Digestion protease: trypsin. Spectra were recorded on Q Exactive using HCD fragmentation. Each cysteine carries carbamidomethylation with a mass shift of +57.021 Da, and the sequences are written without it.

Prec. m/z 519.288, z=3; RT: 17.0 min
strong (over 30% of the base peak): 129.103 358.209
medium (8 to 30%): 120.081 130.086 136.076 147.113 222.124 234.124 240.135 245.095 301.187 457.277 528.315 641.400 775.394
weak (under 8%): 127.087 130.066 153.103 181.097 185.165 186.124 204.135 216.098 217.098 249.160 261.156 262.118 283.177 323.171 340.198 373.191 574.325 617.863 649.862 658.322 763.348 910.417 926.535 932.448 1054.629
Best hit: EKPM[Oxidation]KGE[Methyl]VVAVGPGK, 0.50
Measured neutral mass: 1554.842 Da
Fragment annotation:
mz,ion
147.113,y1
204.135,y2
301.187,y3
358.209,y4
457.277,y5
528.315,y6
926.535,y10
1054.629,y11
649.862,y13++
129.103,y1-H2O
130.086,y1-NH3
186.124,y2-H2O
283.177,y3-H2O
340.198,y4-H2O
617.863,y13-CH4SO++
240.135,b2-H2O
373.191,internal-KPM[Oxidation]